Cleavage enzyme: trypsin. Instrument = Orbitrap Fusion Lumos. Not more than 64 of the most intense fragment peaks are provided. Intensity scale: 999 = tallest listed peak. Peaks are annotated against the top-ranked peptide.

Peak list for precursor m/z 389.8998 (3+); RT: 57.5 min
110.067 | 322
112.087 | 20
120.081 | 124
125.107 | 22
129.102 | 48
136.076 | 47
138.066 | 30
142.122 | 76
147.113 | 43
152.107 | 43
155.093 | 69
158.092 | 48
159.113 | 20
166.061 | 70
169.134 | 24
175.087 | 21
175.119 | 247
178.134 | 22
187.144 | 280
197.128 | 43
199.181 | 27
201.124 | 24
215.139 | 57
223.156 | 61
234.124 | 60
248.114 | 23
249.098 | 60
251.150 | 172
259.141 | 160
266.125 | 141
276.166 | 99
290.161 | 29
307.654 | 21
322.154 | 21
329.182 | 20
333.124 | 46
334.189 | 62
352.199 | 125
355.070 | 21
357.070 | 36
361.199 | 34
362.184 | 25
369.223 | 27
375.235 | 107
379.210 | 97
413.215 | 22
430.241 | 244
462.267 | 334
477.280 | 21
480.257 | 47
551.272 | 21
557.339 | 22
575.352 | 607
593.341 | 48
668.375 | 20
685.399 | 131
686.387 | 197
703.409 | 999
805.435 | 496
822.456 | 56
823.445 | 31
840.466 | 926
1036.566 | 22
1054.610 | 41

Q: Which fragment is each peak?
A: 112.087 = imm R-NH3 | 158.092 = y1-NH3 | 175.119 = y1 | 187.144 = a2 | 197.128 = b2-H2O | 201.124 = LS internal | 215.139 = b2 | 223.156 = LH-CO internal | 251.150 = LH internal | 259.141 = y2-NH3 | 266.125 = HQ internal | 276.166 = y2 | 329.182 = QLS internal | 334.189 = TLH-H2O internal | 352.199 = TLH internal | 375.235 = y3 | 379.210 = LHQ internal | 462.267 = y4 | 477.280 = y8(2+) | 480.257 = TLHQ internal | 557.339 = y5-H2O | 575.352 = y5 | 593.341 = b5 | 685.399 = y6-H2O | 686.387 = y6-NH3 | 703.409 = y6 | 822.456 = y7-H2O | 823.445 = y7-NH3 | 840.466 = y7

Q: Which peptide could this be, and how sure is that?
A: LTLHQLSVTR
Assignment confidence: near certain

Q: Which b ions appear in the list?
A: b2 and b5.

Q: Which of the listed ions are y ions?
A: y1, y2, y3, y4, y5, y6, y7 and y8.

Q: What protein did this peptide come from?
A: Uncharacterized protein (g.34698, A0A1B6GLX9, Cuerna arida), residues 157 to 166.

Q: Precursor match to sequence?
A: The theoretical m/z is 389.8997, which gives an error of +0.4 ppm.